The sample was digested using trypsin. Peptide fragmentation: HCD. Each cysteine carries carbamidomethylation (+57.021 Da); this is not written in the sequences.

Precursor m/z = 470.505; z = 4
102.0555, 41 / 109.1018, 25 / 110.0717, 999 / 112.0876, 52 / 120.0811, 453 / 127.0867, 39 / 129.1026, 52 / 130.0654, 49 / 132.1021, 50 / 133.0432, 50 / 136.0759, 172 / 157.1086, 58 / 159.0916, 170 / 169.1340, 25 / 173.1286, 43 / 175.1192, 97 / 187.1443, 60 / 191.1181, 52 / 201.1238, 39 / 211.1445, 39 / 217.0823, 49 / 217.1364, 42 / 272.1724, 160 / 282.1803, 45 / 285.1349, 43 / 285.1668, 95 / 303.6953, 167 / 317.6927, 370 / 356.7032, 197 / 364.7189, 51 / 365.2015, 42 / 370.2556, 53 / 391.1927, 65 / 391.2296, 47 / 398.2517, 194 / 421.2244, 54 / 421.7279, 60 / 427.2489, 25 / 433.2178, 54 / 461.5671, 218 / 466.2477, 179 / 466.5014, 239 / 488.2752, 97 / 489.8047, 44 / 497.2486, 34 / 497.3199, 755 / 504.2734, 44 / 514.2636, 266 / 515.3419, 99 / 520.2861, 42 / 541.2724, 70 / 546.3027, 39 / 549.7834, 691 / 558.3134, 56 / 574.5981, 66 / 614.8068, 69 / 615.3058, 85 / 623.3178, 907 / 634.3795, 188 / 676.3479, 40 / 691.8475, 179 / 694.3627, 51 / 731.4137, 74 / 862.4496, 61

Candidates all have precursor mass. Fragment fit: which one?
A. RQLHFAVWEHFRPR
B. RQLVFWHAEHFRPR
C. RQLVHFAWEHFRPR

Answer C: RQLVHFAWEHFRPR. Tally of matched b and y ions: 7 for A, 9 for B and 15 for C.

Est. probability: 99%
Ion assignments:
102.0555 immonium E
110.0717 immonium H
112.0876 immonium R-NH3
120.0811 immonium F
157.1086 y1-H2O
159.0916 immonium W
175.1192 y1
191.1181 b3-NH3++
272.1724 y2
285.1349 int(HF)
285.1668 b2
317.6927 b5++
356.7032 y5++
370.2556 a3
391.2296 b6++
398.2517 b3
421.2244 y6++
461.5671 y10+++
466.2477 p-NH3++++
466.5014 p-NH3++++ 13C
497.3199 b4
514.2636 y7++
541.2724 y8-NH3++
549.7834 y8++
558.3134 y4-NH3
614.8068 y9-NH3++
615.3058 y9-NH3++ 13C
623.3178 y9++
634.3795 b5
691.8475 y10++